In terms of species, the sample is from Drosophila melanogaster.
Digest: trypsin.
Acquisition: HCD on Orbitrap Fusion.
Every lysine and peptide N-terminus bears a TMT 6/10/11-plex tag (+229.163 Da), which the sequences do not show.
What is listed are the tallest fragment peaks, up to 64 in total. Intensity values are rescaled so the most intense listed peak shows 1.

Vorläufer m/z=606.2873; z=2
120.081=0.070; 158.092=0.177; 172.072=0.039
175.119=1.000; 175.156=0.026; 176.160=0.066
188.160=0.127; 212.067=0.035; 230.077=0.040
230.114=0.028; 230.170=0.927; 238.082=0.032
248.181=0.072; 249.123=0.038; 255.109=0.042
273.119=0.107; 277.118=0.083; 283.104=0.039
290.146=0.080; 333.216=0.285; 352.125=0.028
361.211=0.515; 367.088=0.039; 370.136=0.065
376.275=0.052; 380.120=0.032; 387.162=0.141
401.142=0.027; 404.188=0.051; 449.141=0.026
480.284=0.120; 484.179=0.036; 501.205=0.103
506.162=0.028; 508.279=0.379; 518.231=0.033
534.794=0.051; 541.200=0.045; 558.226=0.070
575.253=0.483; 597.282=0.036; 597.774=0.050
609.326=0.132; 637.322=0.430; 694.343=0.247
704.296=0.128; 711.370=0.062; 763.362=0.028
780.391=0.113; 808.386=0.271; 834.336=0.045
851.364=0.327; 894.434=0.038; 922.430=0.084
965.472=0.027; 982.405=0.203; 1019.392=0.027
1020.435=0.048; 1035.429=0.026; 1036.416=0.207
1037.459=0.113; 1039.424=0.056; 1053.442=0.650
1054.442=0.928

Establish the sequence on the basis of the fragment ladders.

Converting the precursor at m/z 606.2873 (2+) to neutral mass gives 1210.560 Da.

The y series is read from the C-terminus and starts from water plus a proton (19.018):
y1 175.119: +156.101 = R
y2 290.146: +115.027 = D
y3 404.188: +114.042 = N
y4 518.231: +114.043 = N
y5 575.253: +57.022 = G
y6 704.296: +129.043 = E
y7 851.364: +147.068 = F
Delta mass, final y ion to intact peptide (MH+): 360.20 = M with the terminal +229.16

With a proton (1.007) as the starting point, the b ladder from the N-terminus reads:
b1 361.211: +360.204 = M with the terminal +229.16
b2 508.279: +147.068 = F
b3 637.322: +129.043 = E
b4 694.343: +57.021 = G
b5 808.386: +114.043 = N
b6 922.430: +114.044 = N
b7 1037.459: +115.029 = D
Between the last b ion and the whole peptide (MH+ - H2O): 156.10 = R

Peptide matched to the spectrum: MFEGNNDR, computed mass 1210.560 Da.

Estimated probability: 99%
Annotated peaks: 175.119 [y1] | 230.170 [tag ion] | 361.211 [b1] | 575.253 [y5] | 637.322 [b3] | 508.279 [b2] | 851.364 [y7] | 333.216 [a1] | 808.386 [b5] | 694.343 [b4] | 158.092 [y1-NH3] | 387.162 [y3-NH3] | 609.326 [a3] | 704.296 [y6] | 480.284 [a2] | 1037.459 [b7] | 780.391 [a5] | 273.119 [y2-NH3] | 501.205 [y4-NH3] | 922.430 [b6] | 277.118 [int(FE)] | 290.146 [y2] | 120.081 [Imm-F] | 558.226 [y5-NH3] | 404.188 [y3] | 597.774 [parent-NH3^2] | 1020.435 [b7-NH3] | 834.336 [y7-NH3] | 230.077 [int(ND)] | 172.072 [int(GN)] | 249.123 [int(FE-CO)] | 894.434 [a6] | 597.282 [parent-H2O^2] | 518.231 [y4] | 401.142 [int(GNND)]